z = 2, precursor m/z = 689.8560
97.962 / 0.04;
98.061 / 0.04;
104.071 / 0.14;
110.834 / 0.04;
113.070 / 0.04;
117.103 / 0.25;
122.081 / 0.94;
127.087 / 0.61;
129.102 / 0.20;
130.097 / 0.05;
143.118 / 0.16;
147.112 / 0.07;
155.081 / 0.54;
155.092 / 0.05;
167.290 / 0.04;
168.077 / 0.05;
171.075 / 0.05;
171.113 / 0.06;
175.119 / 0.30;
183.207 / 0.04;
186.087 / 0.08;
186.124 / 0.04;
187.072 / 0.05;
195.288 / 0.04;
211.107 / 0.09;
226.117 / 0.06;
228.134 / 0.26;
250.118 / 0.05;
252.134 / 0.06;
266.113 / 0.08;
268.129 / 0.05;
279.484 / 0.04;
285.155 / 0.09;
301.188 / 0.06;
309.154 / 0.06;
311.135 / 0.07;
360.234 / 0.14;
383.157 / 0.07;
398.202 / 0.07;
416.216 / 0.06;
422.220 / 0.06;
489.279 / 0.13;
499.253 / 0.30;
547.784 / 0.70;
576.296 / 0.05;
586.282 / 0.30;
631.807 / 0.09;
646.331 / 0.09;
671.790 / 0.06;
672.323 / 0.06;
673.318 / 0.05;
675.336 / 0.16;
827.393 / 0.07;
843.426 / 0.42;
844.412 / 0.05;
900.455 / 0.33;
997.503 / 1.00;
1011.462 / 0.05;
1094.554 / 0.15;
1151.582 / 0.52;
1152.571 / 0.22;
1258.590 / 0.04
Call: VQGPPGPAGEEGKR
Chance of being right: 99%
Calculated monoisotopic mass: 1377.7001 Da | Explained intensity: 63% | Precursor neutral mass: 1377.697 Da | Termini: one end was not made by the enzyme
Fragment matches:
y10 997.503
y11^2 547.784
internal-GP-CO 127.087
internal-GP 155.081
y12 1151.582
y8 843.426
y9 900.455
y1 175.119
y10^2 499.253
b2 228.134
y6 675.336
y11 1094.554
y3 360.234
y4 489.279
b3 285.155
b2-NH3 211.107
y13-NH3^2 631.807
internal-QG 186.087
internal-GPPG 309.154
internal-GPP 252.134
y8^2 422.220
internal-GPA 226.117
internal-GE 187.072
b3-NH3 268.129
y12^2 576.296
internal-GK 186.124

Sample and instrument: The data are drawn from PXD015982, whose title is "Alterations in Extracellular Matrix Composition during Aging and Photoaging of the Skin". Recorded for this sample: organism: Homo sapiens; material: skin, forearm (sun-exposed); extract: insoluble ECM fraction (CNBr digest). Digestion of the proteins employed trypsin. Instrument and fragmentation method: LTQ Orbitrap Velos, HCD.